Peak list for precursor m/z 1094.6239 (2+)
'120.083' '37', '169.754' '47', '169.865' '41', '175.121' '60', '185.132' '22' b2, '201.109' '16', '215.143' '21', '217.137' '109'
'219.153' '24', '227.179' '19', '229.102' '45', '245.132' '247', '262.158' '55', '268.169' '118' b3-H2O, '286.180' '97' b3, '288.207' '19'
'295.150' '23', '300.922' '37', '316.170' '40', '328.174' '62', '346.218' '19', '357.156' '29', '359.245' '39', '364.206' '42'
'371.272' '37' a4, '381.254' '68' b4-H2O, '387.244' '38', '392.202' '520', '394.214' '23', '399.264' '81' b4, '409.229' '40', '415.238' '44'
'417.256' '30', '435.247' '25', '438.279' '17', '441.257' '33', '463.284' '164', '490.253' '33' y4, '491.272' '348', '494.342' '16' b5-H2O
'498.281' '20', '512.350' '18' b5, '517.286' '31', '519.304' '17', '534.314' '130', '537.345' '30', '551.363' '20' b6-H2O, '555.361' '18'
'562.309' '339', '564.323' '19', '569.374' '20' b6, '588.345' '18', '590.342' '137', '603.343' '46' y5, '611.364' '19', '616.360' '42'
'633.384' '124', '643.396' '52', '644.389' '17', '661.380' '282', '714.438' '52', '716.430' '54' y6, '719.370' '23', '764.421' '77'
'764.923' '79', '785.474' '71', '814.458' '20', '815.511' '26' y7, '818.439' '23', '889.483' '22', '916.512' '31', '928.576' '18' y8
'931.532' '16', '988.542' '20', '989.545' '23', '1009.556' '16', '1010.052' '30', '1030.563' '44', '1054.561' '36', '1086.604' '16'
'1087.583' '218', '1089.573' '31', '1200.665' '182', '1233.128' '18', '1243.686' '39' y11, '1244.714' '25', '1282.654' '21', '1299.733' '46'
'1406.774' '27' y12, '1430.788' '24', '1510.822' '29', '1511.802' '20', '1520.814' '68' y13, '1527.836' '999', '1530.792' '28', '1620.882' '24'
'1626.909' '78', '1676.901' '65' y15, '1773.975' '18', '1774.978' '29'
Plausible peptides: {"IATLLGVNYDEALVIIDEVK": 0.90}
PTMs: none | Calculated monoisotopic mass: 2187.2039 Da | Intensity explained: 13% | Bonds covered: 13 of 19 | Source protein: DUF2187 domain-containing protein (RAK27_06160, A0AAW9K4Q1) | Protein's organism: Carnobacterium maltaromaticum | Order not shown by the fragments: I1-A2, D10-A12, D17-K20

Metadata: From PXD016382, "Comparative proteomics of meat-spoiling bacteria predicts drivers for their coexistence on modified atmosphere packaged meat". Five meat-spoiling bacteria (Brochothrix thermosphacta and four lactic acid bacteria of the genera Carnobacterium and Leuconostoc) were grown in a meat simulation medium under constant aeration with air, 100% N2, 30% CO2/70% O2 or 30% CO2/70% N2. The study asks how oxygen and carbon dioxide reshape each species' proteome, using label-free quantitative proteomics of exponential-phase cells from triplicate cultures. Conditions of this sample: material: bacterial cells; medium: meat simulation medium; time: exponential growth phase. The peptides result from digestion with trypsin. Spectra were acquired by HCD fragmentation; the instrument was Q Exactive HF-X.